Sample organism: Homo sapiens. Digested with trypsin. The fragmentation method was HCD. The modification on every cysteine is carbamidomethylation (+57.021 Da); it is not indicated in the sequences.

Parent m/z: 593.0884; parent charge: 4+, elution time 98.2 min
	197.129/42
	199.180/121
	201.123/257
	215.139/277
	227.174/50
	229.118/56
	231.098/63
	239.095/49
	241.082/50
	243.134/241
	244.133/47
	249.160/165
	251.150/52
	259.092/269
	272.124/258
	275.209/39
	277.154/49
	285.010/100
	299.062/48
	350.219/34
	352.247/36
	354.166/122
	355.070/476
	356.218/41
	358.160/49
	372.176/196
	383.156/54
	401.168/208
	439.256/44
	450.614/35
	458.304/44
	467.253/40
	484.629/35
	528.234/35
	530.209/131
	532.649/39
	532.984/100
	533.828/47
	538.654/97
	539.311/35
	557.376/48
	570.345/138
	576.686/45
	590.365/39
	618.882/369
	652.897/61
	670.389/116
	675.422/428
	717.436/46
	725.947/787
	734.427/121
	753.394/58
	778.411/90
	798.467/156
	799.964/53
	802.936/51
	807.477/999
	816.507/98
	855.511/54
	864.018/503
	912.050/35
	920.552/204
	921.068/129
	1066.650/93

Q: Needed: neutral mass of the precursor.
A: Subtract 1.00728 from the m/z and multiply the result by 4: 2368.324 Da.

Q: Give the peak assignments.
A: y2 (275.209); y7 (816.507); y9 (1066.650); y9^2 (533.828); y9^3 (356.218); y10^2 (590.365); y11^2 (618.882); y12^2 (675.422); y12^3 (450.614); y13^2 (725.947); y14^2 (807.477); y14^3 (538.654); y15^2 (864.018); y16^2 (920.552); b2 (272.124); b3 (401.168); b4 (530.209); y13-NH3^2 (717.436); y14-H2O^2 (798.467); y15-NH3^2 (855.511); y16-NH3^2 (912.050); b3-H2O (383.156); a2 (244.133); TL-H2O internal (197.129); IL-CO internal (199.180); LS internal (201.123); TL internal (215.139); IL internal (227.174); EE-CO internal (231.098); EE-H2O internal (241.082); LE internal (243.134); LY-CO internal (249.160); LH internal (251.150); EE internal (259.092); LY internal (277.154); LEE-H2O internal (354.166); LEE internal (372.176)

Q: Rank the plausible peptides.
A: (+43.01)-DLEEILYTLGLHLSRAQVKK [0.99]